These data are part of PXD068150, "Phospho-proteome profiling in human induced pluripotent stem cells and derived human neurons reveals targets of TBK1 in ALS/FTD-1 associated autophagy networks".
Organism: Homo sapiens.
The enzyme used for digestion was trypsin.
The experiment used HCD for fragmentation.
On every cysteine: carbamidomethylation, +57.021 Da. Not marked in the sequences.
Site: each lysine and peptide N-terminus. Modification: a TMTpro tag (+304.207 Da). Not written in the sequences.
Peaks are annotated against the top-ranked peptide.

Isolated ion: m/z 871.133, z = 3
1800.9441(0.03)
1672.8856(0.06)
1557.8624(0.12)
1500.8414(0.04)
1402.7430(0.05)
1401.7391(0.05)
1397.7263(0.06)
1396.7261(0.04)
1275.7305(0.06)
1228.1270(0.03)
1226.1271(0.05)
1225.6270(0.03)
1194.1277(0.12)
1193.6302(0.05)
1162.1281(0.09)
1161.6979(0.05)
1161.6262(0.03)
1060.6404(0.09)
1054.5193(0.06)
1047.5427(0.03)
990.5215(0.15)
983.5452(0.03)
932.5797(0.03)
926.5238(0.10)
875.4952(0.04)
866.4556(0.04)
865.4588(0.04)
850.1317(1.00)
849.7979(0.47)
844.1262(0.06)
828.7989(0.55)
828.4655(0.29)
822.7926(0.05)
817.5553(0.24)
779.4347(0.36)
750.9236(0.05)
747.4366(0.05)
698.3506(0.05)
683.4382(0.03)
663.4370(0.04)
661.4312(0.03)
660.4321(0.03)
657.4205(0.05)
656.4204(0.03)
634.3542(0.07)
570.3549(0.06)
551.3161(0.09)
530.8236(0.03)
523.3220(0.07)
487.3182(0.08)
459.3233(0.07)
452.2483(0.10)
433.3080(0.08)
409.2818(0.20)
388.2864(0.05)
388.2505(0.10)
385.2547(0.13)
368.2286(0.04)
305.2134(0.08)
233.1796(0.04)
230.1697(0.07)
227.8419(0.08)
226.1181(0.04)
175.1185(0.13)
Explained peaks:
175.1185	y1
385.2547	y3
817.5553	y4
409.2818	y4^2+
932.5797	y5
1060.6404	y7
530.8236	y7^2+
1161.6979	y8
1275.7305	y9
1500.8414	y11
750.9236	y11^2+
1557.8624	y12
779.4347	y12^2+
1672.8856	y13
1800.9441	y14
452.2483	b1
551.3161	b2
698.3506	b3
1054.5193	b6
368.2286	y3-NH3
487.3182	b2-CH4SO
634.3542	b3-CH4SO
747.4366	b4-CH4SO
875.4952	b5-CH4SO
990.5215	b6-CH4SO
1047.5427	b7-CH4SO
523.3220	a2
849.7979	p-CH4SO^3+
865.4588	p-NH3^3+
305.2134	tag ion
850.1317	p-CH4SO^3+ 13C
Candidate sequences:
1. M[+15.9949]VM[+15.9949]IQDGPQNTGADKPLR	0.99
PTMs: oxidation on M1 and oxidation on M3 | Chemical formula: C98[13C]14H189N27[15N]4O35S2 | Share of listed intensity explained: 62% | Cleavages seen: 14 of 17 | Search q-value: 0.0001 | Neutral mass: 2610.377 Da | Order not fixed by the main ion series: P8-Q9, G12-A13, P16-L17